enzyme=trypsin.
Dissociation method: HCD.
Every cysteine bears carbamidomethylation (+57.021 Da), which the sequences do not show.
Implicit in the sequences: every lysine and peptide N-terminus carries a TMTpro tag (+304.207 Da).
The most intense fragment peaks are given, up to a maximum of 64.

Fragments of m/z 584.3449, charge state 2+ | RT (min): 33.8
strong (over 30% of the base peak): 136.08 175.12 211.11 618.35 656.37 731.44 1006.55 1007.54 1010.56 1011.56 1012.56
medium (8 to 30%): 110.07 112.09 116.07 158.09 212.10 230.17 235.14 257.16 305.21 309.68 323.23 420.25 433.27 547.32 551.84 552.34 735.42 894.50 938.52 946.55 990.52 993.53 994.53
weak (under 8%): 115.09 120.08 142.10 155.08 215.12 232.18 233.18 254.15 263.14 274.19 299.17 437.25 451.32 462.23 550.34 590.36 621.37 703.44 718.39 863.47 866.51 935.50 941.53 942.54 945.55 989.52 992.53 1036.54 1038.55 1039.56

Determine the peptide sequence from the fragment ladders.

Charge 2+ and m/z 584.3449 put the neutral mass of the precursor at 1166.675 Da.

y ions: C-terminus first, starting mass water plus a proton (19.018):
y1 175.12: +156.10 = R
y2 274.19: +99.07 = V
y3 437.25: +163.06 = Y
y4 550.34: +113.09 = L/I
y5 621.37: +71.03 = A
y6 735.42: +114.05 = N
Spacing between the final y ion and MH+: 432.26 = Q with the terminal +304.21

Here is the b series, read from the N-terminus and starting from a proton (1.007):
b1 433.27: +432.26 = Q with the terminal +304.21
b2 547.32: +114.05 = N
b3 618.35: +71.03 = A
b4 731.44: +113.09 = L/I
b5 894.50: +163.06 = Y
What is left from the last b ion to MH+ less water: 255.17 = a gap, perhaps R + V

QNALYVR matches; calculated mass 1166.673 Da. The masses do not tell L from I, so that choice is not read from the ladders.

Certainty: 0.99
What each peak is: 112.09 immonium R-NH3 | 136.08 immonium Y | 158.09 y1-NH3 | 175.12 y1 | 257.16 y2-NH3 | 274.19 y2 | 299.17 int. NAL | 305.21 intact tag | 433.27 b1 | 437.25 y3 | 462.23 int. NALY | 547.32 b2 | 550.34 y4 | 590.36 a3 | 618.35 b3 | 621.37 y5 | 703.44 a4 | 718.39 y6-NH3 | 731.44 b4 | 735.42 y6 | 866.51 a5 | 894.50 b5